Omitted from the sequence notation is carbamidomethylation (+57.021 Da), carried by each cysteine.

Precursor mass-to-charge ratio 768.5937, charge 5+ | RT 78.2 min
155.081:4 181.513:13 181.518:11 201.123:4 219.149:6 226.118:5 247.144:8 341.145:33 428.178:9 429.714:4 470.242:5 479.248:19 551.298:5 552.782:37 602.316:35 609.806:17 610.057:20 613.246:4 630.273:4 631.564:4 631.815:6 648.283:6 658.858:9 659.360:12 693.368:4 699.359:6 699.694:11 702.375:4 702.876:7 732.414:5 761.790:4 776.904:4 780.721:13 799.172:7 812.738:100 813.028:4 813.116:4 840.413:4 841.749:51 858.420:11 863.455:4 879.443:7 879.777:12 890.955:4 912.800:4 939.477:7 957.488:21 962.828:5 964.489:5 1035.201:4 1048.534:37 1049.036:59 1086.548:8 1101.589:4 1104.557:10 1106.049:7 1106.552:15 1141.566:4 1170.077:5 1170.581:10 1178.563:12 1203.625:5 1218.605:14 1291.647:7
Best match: QSTETTPIVFVLSPGADPAFDVFKLGEEMGFRPGAK
Chance of being right: 90%
Not ruled out: none found
Modifications: none; Elemental formula: C175H268N42O53S; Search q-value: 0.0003; Order taken from the database: Q1-T6, P7-I8, P18-A19, D21-K24, G26-E28, G30-K36
Explained peaks: y7 732.414, y8 863.455, y11 1178.563, y12 1291.647, y16 2+ 890.955, y17 2+ 964.489, y19 2+ 1048.534, y19 3+ 699.359, y20 2+ 1106.049, y21 2+ 1141.566, y22 2+ 1170.077, y23 2+ 1218.605, y23 3+ 812.738, y24 3+ 841.749, y25 3+ 879.443, b6 648.283, b8 858.420, b9 957.488, b10 1104.557, b11 1203.625, y2-NH3 201.123, b4-H2O 428.178, b6-H2O 630.273, b8-H2O 840.413, b9-H2O 939.477, b10-H2O 1086.548, int(PG) 155.081, int(VF-CO) 219.149, int(PGA) 226.118, int(VF) 247.144, int(PGAD) 341.145, y19 3+ isotope 699.694, y25 3+ isotope 879.777, y19 2+ isotope 1049.036, y20 2+ isotope 1106.552, y22 2+ isotope 1170.581

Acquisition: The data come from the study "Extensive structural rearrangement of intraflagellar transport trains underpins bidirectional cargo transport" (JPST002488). This sample is of Chlamydomonas reinhardtii origin. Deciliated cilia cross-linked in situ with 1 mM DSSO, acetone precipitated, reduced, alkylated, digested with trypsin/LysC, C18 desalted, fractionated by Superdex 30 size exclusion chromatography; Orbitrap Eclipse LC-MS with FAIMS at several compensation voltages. Experimental condition: strain: CC-4422 (dhc1b-3, mt+); genotype: dhc1b-3 temperature-sensitive dynein-2 heavy chain mutant; material: cilia; treatment: 34 °C for 10 hours, in situ DSSO cross-linking; medium: Tris-acetate-phosphate (TAP); extract: DSSO cross-linked peptides, size exclusion chromatography fraction; fraction: SEC B2. Proteolytic enzyme: trypsin. Spectra were acquired on Orbitrap Eclipse.